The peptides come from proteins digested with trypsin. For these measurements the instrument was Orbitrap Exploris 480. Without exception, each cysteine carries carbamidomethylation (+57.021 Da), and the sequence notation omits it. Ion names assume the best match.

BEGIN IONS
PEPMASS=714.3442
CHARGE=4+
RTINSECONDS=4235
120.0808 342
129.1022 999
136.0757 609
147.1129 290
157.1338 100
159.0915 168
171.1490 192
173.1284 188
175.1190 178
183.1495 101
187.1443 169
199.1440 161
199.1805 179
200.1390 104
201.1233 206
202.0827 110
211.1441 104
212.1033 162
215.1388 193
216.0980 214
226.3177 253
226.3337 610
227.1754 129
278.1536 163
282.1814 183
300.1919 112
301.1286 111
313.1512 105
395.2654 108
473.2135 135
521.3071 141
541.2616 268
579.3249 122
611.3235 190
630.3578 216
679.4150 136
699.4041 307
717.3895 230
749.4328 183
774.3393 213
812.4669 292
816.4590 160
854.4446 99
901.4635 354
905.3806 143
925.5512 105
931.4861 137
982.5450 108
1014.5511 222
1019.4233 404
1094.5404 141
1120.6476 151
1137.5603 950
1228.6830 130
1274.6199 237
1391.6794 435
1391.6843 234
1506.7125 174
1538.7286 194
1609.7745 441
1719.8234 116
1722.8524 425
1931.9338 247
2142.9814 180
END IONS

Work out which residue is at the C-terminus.
K = lysine.

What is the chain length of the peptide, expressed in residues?
Number of residues: 24.

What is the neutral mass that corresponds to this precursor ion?
From (m/z − 1.00728) × 4 we get 2853.348 Da.

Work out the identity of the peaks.
y1-H2O at 129.1022, imm(Y) at 136.0757, y1 at 147.1129, imm(W) at 159.0915, b2 at 216.0980, y2 at 278.1536, internal-ATYH at 473.2135, y5 at 611.3235, b6 at 774.3393, y7 at 854.4446, b7 at 905.3806, b8 at 1019.4233, y10 at 1137.5603, y11 at 1274.6199, y13 at 1538.7286, y14 at 1609.7745, y15 at 1722.8524

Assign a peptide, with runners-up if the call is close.
SQKWDEMNILATYHPADKDYGLMK
Chance of being right: 0.99